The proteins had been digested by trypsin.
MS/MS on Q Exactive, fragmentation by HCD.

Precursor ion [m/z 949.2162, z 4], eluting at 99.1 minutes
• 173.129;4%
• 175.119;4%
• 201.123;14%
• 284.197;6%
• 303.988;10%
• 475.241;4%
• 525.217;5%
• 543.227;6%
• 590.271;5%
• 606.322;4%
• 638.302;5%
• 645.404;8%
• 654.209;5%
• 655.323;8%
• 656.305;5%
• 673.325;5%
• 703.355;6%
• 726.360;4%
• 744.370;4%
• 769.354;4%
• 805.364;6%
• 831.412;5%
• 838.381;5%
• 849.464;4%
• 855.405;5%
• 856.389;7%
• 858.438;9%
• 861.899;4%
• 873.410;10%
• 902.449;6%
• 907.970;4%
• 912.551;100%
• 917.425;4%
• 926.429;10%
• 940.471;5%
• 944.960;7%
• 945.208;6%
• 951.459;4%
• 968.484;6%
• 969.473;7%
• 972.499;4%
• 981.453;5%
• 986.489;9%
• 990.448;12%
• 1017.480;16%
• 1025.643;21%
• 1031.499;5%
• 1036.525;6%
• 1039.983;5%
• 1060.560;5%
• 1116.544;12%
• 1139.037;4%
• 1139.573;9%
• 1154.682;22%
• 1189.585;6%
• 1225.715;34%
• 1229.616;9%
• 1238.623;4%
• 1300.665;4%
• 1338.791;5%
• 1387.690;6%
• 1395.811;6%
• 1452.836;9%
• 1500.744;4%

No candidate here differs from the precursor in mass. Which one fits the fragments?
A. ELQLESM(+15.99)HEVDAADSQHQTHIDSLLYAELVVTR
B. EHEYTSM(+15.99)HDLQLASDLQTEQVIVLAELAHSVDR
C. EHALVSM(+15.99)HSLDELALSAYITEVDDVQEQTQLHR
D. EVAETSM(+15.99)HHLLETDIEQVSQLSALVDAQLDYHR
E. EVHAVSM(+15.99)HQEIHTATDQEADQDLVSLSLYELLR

D: EVAETSM(+15.99)HHLLETDIEQVSQLSALVDAQLDYHR.

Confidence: very strong, 99%
Ions assigned: y1 at 175.119, a2 at 201.123, internal ALV at 284.197, y3 at 475.241, y4 at 590.271, y10-H2O^2+ at 606.322, y5 at 703.355, b14^2+ at 805.364, y6 at 831.412, y15^2+ at 858.438, b15^2+ at 861.899, y7 at 902.449, y16^2+ at 907.970, b16-H2O^2+ at 917.425, b16^2+ at 926.429, parent-NH3^4+ at 944.960, parent-NH3^4+ iso1 at 945.208, b17-H2O^2+ at 981.453, b17^2+ at 990.448, y8 at 1017.480, y18^2+ at 1036.525, b18^2+ at 1039.983, y9 at 1116.544, b20-NH3^2+ at 1139.037, y10 at 1229.616, y11 at 1300.665, y12 at 1387.690